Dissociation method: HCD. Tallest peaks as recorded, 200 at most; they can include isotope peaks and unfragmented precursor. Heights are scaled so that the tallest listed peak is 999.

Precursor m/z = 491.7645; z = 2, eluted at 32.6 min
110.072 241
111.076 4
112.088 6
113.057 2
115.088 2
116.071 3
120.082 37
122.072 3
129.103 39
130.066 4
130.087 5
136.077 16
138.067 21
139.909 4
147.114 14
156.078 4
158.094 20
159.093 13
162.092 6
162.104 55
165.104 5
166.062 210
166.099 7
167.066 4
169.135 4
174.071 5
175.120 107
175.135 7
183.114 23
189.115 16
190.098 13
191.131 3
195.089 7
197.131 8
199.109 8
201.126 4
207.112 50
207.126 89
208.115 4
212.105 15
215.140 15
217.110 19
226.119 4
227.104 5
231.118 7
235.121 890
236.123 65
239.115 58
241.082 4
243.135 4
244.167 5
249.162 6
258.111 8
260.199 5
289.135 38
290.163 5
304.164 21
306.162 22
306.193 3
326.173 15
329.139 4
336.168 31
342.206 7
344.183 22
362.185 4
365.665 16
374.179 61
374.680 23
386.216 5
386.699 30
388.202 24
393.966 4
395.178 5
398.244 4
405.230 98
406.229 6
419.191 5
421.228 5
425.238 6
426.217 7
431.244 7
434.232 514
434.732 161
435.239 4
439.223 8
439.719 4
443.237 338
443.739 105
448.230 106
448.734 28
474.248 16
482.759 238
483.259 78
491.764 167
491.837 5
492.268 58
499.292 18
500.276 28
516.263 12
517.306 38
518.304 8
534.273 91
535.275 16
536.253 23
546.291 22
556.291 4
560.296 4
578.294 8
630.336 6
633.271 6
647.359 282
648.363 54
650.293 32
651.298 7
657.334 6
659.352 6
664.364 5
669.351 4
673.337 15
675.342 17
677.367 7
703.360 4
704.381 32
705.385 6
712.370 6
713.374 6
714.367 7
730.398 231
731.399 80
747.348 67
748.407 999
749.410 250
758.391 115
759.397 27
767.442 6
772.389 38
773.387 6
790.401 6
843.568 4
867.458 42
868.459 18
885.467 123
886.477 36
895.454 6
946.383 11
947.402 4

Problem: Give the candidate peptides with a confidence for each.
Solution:
* PHTLEVMR - almost certain, 99%

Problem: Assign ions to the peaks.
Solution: y1 = 175.120; y2 = 306.162; y3 = 405.230; y4 = 534.273; y5 = 647.359; y6 = 748.407; y7 = 885.467; y7^2 = 443.237; b2 = 235.121; b3 = 336.168; b5 = 578.294; b6 = 677.367; y1-17 = 158.094; y2-17 = 289.135; y3-17 = 388.202; y4-18 = 516.263; y5-17 = 630.336; y6-18 = 730.398; y7-18 = 867.458; y7-18^2 = 434.232; b2-18 = 217.110; b4-18 = 431.244; b6-18 = 659.352; b7-18 = 790.401; a2 = 207.126; precursor-18^2 = 482.759; precursor^2 = 491.764; internal TL-18 = 197.131; internal TL = 215.140; internal VM = 231.118; internal HT = 239.115; internal LE = 243.135; internal TLE-18 = 326.173; internal LEV = 342.206; internal TLE = 344.183; imm H = 110.072; imm R-17 = 112.088; imm H isotope = 111.076; b2 isotope = 236.123; y7-18^2 isotope = 434.732; y7^2 isotope = 443.739; precursor-18^2 isotope = 483.259; precursor^2 isotope = 492.268; y4 isotope = 535.275; y5 isotope = 648.363; y6-18 isotope = 731.399; y6 isotope = 749.410; y7-18 isotope = 868.459; y7 isotope = 886.477

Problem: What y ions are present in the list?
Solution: y1, y2, y3, y4, y5, y6 and y7.

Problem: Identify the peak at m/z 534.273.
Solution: The ion at m/z 534.273 is y4, corresponding to the last 4 residues (EVMR), charge 1+.